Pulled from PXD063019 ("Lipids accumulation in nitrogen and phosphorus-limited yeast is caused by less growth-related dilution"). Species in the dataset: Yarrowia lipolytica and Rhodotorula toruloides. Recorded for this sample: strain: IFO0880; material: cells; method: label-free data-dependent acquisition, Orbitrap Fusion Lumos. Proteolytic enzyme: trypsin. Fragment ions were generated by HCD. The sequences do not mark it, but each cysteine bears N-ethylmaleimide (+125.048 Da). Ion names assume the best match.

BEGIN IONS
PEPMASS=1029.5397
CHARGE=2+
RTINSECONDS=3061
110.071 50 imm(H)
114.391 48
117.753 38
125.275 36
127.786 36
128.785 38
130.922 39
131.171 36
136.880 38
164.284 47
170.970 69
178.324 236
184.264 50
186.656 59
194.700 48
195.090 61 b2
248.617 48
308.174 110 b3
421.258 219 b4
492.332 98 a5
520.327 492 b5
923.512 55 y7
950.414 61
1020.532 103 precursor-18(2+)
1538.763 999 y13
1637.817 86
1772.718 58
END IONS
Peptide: HGLLVPNSTTDQELQHLR, 90%
PTMs: none
Chemical formula: C88H144N28O29
Mass error: -0.3 ppm
Source protein: Eukaryotic translation initiation factor 6 (FGENESH: predicted gene_11.336, A0A061B3S8)
Protein positions: 69-86
Organism: Rhodotorula toruloides